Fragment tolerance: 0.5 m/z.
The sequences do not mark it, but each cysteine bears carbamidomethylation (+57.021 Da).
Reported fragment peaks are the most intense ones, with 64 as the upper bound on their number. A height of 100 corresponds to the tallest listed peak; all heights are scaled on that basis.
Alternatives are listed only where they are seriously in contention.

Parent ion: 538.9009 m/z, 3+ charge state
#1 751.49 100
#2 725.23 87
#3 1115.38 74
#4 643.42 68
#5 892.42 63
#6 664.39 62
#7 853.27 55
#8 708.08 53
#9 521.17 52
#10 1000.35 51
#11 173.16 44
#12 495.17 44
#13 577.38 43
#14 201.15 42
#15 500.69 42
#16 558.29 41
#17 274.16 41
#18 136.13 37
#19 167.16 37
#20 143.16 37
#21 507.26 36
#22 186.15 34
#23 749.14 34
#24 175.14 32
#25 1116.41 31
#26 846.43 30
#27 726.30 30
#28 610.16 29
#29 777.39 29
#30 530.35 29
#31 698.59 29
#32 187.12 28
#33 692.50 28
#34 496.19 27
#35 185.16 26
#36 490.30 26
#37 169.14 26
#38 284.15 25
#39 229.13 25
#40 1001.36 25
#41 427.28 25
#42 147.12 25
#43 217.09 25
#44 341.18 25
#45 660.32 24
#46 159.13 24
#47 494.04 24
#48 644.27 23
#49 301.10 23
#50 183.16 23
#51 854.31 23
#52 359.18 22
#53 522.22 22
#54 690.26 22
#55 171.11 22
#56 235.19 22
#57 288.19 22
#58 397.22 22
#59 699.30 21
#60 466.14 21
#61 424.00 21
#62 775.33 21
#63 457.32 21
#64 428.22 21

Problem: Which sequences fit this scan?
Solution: ISEGIDFKDDCCR
Confidence: very high

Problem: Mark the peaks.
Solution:
  751.49 y12 2+
  725.23 y5
  1115.38 y8
  643.42 y10 2+
  853.27 y6
  708.08 y11 2+
  1000.35 y7
  173.16 a2
  495.17 y3
  201.15 b2
  500.69 y7 2+
  558.29 y8 2+
  175.14 y1
  1116.41 y8 M+1
  726.30 y5 M+1
  610.16 y4
  1001.36 y7 M+1
  427.28 y6 2+
  183.16 b2-H2O
  854.31 y6 M+1
  359.18 a4

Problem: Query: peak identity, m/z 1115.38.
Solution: The peak at m/z 1115.38 belongs to y8, i.e. the last 8 residues (DFKDDCCR), charge 1+.

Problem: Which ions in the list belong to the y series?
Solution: y1, y3, y4, y5, y6, y7, y8, y10, y11 and y12.